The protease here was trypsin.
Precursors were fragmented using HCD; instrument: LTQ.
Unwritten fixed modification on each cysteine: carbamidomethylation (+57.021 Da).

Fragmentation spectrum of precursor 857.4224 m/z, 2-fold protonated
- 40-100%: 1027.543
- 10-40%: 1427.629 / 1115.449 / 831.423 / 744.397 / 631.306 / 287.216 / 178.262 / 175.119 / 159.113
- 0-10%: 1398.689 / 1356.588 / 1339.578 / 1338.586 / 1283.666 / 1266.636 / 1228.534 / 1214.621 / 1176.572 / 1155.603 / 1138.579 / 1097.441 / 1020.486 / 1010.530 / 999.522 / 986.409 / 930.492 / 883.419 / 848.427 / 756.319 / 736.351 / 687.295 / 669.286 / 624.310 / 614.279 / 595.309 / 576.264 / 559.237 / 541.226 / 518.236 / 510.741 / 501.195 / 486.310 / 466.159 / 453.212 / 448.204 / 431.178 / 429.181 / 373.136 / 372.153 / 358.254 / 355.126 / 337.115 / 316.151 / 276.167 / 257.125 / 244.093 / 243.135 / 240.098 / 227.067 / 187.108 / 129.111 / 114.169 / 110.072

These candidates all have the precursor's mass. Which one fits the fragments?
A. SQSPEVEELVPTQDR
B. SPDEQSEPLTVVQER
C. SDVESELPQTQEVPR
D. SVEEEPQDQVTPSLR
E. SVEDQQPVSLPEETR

SVEDQQPVSLPEETR, choice E.

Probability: 99%
Ion assignments: 175.119 (y1) | 276.167 (y2) | 631.306 (y5) | 744.397 (y6) | 831.423 (y7) | 930.492 (y8) | 1027.543 (y9) | 1155.603 (y10) | 1283.666 (y11) | 1398.689 (y12) | 187.108 (b2) | 316.151 (b3) | 431.178 (b4) | 559.237 (b5) | 687.295 (b6) | 883.419 (b8) | 614.279 (y5-NH3) | 1138.579 (y10-NH3) | 1266.636 (y11-NH3) | 541.226 (b5-H2O) | 669.286 (b6-H2O) | 159.113 (a2) | 244.093 (internal DQ) | 257.125 (internal QQ) | 355.126 (internal EDQ-H2O) | 372.153 (internal DQQ) | 373.136 (internal EDQ) | 501.195 (internal EDQQ)